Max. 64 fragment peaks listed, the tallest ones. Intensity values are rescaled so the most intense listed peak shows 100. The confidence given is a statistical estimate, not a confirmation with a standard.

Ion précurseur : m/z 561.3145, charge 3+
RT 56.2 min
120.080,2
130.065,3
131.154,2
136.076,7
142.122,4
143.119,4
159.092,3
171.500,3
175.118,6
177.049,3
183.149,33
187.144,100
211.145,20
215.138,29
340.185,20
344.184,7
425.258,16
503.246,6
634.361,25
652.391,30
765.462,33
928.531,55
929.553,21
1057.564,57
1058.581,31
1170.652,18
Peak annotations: 175.118 y1; 425.258 y3; 652.391 y5; 765.462 y6; 928.531 y7; 1057.564 y8; 1170.652 y9; 634.361 y10^2+; 215.138 b2; 344.184 b3; 187.144 a2; 183.149 PL-CO internal; 211.145 PL internal; 340.185 PLE internal; 503.246 PLEY internal; 136.076 Y immonium
Top hit: TLEAPLEYINLHIR
P(correct): 99%
Elemental formula: C77H124N20O22
Calculated monoisotopic mass: 1680.9199 Da
Precursor mass error: +1.0 ppm
Matched intensity: 86%
From protein: Sucrase-isomaltase, intestinal (Mgam, A0A571BF69)
Position in protein: 3462-3475
Species: Mus musculus

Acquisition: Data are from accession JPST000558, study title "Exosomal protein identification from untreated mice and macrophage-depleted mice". Organism(s): Mus musculus. Recorded for this sample: material: plasma-derived exosomes; treatment: untreated. Digestion protease: trypsin. The mass spectrometer used for acquisition was Q Exactive.